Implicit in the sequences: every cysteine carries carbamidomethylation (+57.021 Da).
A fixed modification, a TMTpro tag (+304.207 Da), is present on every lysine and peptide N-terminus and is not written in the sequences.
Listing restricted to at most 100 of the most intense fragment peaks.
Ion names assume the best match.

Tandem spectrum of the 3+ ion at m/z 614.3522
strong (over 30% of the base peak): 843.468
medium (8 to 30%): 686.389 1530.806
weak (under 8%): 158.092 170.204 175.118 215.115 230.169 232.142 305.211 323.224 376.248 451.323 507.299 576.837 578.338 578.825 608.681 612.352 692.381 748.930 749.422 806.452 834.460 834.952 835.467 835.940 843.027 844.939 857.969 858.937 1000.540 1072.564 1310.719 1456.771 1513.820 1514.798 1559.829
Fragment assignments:
ion	m/z
y1	175.118
y2	232.142
y6	686.389
b1	376.248
b2	507.299
b5++	578.338
b7++	692.381
b8++	748.930
y1-NH3	158.092
y2-NH3	215.115
p-NH3+++	608.681
Peptide call: AMTKDNNLLGR
Est. probability: 0.99
Could also be: none close
Monoisotopic mass: 1840.0486 Da
Precursor error: -7.5 ppm
Backbone bonds with an ion: 7 of 10
Precursor neutral mass: 1840.035 Da
Order taken from the database: T3-D5

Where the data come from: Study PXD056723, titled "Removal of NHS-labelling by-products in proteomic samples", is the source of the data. The study covers Homo sapiens and Bos taurus. Sample conditions: strain: Expi293; material: cell line tryptic peptides; treatment: Tris quench. Peptides were produced with trypsin as the protease. The fragmentation method was HCD, and the measurements were made on Orbitrap Ascend.